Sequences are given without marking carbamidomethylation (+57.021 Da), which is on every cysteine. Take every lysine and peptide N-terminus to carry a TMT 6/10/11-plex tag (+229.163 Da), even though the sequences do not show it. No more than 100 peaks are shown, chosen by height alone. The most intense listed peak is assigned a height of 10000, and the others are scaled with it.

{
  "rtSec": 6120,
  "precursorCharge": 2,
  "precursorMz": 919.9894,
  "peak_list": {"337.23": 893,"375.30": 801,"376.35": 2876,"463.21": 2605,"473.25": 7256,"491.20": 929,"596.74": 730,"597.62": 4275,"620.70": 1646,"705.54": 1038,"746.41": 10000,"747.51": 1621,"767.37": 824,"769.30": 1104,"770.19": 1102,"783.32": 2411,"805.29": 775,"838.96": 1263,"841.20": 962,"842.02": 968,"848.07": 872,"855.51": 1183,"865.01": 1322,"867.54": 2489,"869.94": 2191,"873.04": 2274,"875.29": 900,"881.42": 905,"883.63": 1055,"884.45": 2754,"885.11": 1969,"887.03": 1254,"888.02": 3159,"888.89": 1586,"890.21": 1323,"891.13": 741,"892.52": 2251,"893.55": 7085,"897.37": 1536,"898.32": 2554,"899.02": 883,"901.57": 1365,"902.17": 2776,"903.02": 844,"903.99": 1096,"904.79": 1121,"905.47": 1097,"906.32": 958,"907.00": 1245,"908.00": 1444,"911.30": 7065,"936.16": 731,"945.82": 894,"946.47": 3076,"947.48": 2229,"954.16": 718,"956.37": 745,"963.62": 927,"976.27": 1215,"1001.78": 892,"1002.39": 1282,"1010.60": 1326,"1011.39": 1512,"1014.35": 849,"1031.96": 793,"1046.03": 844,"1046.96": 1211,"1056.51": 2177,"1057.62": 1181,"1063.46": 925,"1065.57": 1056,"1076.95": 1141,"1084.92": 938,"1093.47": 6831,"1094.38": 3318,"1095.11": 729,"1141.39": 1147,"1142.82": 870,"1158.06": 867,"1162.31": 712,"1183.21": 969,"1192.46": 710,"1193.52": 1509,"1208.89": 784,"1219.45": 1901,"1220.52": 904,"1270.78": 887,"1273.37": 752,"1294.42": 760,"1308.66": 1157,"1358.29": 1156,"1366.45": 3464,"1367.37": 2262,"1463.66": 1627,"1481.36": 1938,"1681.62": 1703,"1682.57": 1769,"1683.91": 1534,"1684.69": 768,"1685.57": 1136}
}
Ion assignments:
| m/z | ion |
|---|---|
| 376.35 | y1 |
| 463.21 | y2 |
| 746.41 | y5 |
| 893.55 | y6 |
| 1056.51 | y7 |
| 473.25 | b2 |
| 783.32 | b4 |
| 946.47 | b5 |
| 1093.47 | b6 |
| 1463.66 | b10 |
| 911.30 | precursor-18(2+) |
| 747.51 | y5 isotope |
| 947.48 | b5 isotope |
| 1057.62 | y7 isotope |
| 1094.38 | b6 isotope |
Sequences that fit:
- QDFYYFPSVSK: almost certain
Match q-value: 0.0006
Precursor neutral mass: 1837.964 Da

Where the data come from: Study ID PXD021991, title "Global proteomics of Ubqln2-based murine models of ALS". Organisms in this study: Homo sapiens and Mus musculus. Sample details: material: hippocampus; tmt channels: Ubqln2 knockout and wild type littermates mixed; method: TMT10-plex SPS-MS3, Orbitrap Fusion; fraction: 2. The digest was prepared with trypsin. Tandem mass spectra were obtained by CID. Fragment masses are of low resolution, good to about 0.5 m/z.